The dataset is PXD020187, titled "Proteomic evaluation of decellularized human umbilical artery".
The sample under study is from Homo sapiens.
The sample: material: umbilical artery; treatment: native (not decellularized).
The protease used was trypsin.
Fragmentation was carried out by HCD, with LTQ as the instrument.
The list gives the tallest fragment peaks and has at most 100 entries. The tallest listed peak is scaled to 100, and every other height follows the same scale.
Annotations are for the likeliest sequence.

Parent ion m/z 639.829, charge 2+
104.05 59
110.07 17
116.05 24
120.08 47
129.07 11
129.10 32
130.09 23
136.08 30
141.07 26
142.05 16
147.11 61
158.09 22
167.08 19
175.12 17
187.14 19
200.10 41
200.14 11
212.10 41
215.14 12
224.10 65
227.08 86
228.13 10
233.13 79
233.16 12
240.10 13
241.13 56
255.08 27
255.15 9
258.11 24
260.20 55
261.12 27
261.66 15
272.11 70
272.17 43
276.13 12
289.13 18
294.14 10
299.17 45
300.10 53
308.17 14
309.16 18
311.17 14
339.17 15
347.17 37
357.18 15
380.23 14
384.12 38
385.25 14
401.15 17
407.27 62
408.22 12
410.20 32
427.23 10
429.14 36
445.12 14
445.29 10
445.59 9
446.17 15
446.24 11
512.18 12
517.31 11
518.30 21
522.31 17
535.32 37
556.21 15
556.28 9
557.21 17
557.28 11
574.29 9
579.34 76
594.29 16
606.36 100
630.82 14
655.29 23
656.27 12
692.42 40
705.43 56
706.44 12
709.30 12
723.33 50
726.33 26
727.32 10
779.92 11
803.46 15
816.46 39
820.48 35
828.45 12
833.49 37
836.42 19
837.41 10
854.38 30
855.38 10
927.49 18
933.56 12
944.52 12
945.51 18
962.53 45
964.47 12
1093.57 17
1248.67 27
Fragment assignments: 147.11 y1 +K; 260.20 y2 +L; 407.27 y3 +F; 535.32 y4 +Q; 606.36 y5 +A; 705.43 y6 +V; 833.49 y7 +Q; 962.53 y8 +E; 446.17 b3 +QM(+57.02)E; 129.10 y1-H2O; 130.09 y1-NH3; 517.31 y4-H2O; 518.30 y4-NH3; 816.46 y7-NH3; 944.52 y8-H2O; 945.51 y8-NH3; 300.10 b2-NH3; 429.14 b3-NH3; 557.21 b4-NH3; 655.29 b5-H2O; 656.27 b5-NH3; 726.33 b6-H2O; 854.38 b7-H2O; 289.13 a2; 630.82 p-H2O++; 299.17 int(QVA); 339.17 int(EQV-H2O); 347.17 int(AQF); 357.18 int(EQV); 427.23 int(QVAQ); 446.24 int(VAQF); 104.05 imm. M; 120.08 imm. F
Ranked matches:
#1 QM(+57.02)EQVAQFLK - 0.50
#2 (+57.02)-QMEQVAQFLK - 0.05
Too few site-determining ions to place the modification firmly.
Measured neutral mass: 1277.643 Da